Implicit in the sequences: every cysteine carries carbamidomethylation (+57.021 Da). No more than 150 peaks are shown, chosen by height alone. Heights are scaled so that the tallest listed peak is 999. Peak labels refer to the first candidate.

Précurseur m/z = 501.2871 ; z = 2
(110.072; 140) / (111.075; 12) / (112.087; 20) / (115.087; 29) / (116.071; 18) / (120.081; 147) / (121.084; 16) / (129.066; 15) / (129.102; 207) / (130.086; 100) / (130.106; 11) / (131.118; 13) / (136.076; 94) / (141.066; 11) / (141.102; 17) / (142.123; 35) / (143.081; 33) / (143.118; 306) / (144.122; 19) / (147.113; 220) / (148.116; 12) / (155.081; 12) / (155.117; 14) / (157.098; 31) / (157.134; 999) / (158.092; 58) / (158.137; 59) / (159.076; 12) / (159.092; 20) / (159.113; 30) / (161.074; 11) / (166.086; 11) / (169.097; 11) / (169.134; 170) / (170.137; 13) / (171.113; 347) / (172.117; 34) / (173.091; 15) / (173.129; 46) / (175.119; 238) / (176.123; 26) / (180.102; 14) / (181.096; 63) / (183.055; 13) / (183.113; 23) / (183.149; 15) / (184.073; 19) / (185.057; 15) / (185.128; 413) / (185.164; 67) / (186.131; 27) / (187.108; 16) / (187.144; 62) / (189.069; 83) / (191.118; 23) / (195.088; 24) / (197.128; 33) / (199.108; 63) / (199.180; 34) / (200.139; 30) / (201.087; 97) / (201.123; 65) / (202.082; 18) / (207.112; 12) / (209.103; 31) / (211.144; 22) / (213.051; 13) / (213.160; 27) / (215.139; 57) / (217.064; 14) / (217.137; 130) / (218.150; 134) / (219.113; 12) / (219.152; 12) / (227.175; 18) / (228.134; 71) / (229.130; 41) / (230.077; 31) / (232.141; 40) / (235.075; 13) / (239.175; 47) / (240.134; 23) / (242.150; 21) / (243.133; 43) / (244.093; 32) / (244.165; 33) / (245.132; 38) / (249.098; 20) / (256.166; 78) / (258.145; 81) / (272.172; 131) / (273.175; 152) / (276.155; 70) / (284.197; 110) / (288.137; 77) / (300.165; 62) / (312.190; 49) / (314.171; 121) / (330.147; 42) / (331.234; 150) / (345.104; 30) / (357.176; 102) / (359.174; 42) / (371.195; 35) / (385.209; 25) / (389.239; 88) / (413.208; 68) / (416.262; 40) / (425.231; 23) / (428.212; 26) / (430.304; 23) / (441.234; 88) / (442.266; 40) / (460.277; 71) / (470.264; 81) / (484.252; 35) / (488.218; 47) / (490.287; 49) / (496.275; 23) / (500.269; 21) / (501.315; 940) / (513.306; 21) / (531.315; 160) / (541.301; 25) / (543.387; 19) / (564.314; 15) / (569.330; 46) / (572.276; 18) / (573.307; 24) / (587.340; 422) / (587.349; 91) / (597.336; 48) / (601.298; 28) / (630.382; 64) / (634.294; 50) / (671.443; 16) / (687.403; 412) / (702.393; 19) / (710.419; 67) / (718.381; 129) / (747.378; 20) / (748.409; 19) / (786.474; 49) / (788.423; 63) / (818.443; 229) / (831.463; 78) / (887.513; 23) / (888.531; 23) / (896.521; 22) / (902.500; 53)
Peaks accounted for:
m/z 147.113: y1 +K
m/z 276.155: y2 +E
m/z 389.239: y3 +L
m/z 490.287: y4 +T
m/z 587.340: y5 +P
m/z 718.381: y6 +M
m/z 831.463: y7 +L
m/z 902.500: y8 +A
m/z 171.113: b2 +VA
m/z 284.197: b3 +L
m/z 129.102: y1-H2O
m/z 130.086: y1-NH3
m/z 258.145: y2-H2O
m/z 569.330: y5-H2O
m/z 143.118: a2
m/z 312.190: internal-PTL
m/z 330.147: internal-MPT
m/z 441.234: internal-PTLE
m/z 130.106: y1-H2O M+1
m/z 144.122: a2 M+1
m/z 148.116: y1 M+1
m/z 172.117: b2 M+1
First choice: VALMPTLEK
Confidence in the match: 99%
Competing matches: none found
Chemical formula: C45H80N10O13S; Calculated monoisotopic mass: 1000.5627 Da; Precursor error: -3.0 ppm; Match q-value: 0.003; Measured neutral mass: 1000.560 Da; Order not shown by the fragments: none

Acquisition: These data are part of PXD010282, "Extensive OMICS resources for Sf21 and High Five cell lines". Organisms in this study: Spodoptera frugiperda and Trichoplusia ni. Enzyme: trypsin. Where isotope peaks gave a fragment's charge, it was converted to its singly charged m/z.